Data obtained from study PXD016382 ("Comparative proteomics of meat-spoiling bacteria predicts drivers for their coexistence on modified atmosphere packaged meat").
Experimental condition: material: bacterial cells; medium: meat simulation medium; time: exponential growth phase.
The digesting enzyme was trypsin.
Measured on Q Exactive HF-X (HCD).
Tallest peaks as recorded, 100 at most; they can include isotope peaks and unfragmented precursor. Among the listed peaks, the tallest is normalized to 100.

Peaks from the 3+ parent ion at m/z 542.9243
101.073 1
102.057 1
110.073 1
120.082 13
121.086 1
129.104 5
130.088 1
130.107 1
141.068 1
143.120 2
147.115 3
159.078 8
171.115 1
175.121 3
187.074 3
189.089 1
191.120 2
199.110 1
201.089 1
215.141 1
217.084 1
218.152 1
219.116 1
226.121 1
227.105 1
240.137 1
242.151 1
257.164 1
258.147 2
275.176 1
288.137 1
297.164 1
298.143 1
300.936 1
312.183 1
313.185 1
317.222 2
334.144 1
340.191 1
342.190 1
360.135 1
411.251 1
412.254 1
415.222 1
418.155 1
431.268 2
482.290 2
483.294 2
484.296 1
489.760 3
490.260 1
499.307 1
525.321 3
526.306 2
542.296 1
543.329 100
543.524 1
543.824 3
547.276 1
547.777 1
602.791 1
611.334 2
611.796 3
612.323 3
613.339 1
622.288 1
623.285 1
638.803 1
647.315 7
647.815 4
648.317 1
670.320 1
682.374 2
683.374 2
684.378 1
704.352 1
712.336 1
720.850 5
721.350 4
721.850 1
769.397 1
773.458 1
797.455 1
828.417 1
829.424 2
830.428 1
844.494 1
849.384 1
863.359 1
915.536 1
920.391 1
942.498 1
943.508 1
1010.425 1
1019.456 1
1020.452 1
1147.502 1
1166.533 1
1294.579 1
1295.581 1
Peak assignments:
147.115 y1 +K
275.176 y2 +Q
431.268 y4 +GV
489.760 y8++
547.276 y9++ +D
611.796 y10++ +E
647.315 y11++ +A
720.850 y12++ +F
187.074 b2 +DA
334.144 b3 +F
129.104 y1-H2O
130.088 y1-NH3
257.164 y2-H2O
258.147 y2-NH3
602.791 y10-H2O++
638.803 y11-NH3++
712.336 y12-NH3++
159.078 a2
191.120 int. AF-CO
201.089 int. AE
219.116 int. AF
101.073 immonium Q
102.057 immonium E
120.082 immonium F
121.086 immonium F 13C
130.107 y1-H2O 13C
490.260 y8++ 13C
547.777 y9++ 13C
647.815 y11++ 13C
648.317 y11++ 13C2
721.350 y12++ 13C
721.850 y12++ 13C2
Match: DAFAEDERFDGVQK - firm
Mods: none
Error: +11.6 ppm
Intensity explained: 32%
Cleavages seen: 8 of 13
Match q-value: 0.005
Protein match: Cell division protein FtsZ (ftsZ, A0AB35FYJ2)
Location: 387-400
Organism: Leuconostoc gelidum
Measured neutral mass: 1625.751 Da
Residues the ladder does not order: D1-A2, E7-D10, G11-V12
Probable second peptide in the scan: KLLENDDLAEAVHR (3+, m/z 541.63): y1 175.121, y2 312.183, y3 411.251, y4 482.290, y5 611.334, y6 682.374, b7 828.417